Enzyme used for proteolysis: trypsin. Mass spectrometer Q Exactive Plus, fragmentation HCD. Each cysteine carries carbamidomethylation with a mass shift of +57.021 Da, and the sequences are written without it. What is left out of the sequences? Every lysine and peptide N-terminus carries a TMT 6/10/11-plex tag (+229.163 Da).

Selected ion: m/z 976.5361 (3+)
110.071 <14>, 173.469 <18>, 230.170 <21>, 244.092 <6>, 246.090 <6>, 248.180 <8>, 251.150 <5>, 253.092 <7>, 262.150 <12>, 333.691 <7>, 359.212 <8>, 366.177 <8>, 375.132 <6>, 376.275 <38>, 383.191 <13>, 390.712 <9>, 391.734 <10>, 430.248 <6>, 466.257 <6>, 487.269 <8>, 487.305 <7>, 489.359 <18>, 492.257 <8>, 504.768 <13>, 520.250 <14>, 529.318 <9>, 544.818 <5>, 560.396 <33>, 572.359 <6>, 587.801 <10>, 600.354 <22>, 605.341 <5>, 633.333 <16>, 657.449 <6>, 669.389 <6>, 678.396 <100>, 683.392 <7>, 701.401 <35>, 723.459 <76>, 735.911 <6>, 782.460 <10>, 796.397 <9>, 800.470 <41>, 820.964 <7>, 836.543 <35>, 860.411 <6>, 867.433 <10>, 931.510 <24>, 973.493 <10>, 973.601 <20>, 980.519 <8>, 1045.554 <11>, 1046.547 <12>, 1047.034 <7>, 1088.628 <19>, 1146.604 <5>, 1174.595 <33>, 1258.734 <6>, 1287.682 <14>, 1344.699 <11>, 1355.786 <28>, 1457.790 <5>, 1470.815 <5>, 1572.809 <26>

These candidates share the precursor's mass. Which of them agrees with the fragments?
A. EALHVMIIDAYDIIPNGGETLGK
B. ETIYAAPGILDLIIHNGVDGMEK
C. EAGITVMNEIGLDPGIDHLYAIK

EAGITVMNEIGLDPGIDHLYAIK, labeled C. For the b and y ions, the match counts are 3 for A, 4 for B and 28 for C.

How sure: confident, 99%
Explained peaks:
- y1, 376.275
- y2, 489.359
- y3, 560.396
- y4, 723.459
- y5, 836.543
- y6, 973.601
- y6²⁺, 487.305
- y7, 1088.628
- y7²⁺, 544.818
- y9, 1258.734
- y10, 1355.786
- y10²⁺, 678.396
- y11, 1470.815
- y11²⁺, 735.911
- y13²⁺, 820.964
- b1, 359.212
- b2, 430.248
- b3, 487.269
- b4, 600.354
- b5, 701.401
- b6, 800.470
- b7, 931.510
- b8, 1045.554
- b9, 1174.595
- b10, 1287.682
- b11, 1344.699
- b12, 1457.790
- b13, 1572.809
- y10-H2O²⁺, 669.389
- b5-H2O, 683.392
- b6-H2O, 782.460
- a4, 572.359
- a9, 1146.604
- NE internal, 244.092
- MN internal, 246.090
- HL internal, 251.150
- DH internal, 253.092
- IDH internal, 366.177
- MNE internal, 375.132
- GLDP internal, 383.191
- PGIDH internal, 520.250
- PGIDHL internal, 633.333
- imm(H), 110.071
- intact tag, 230.170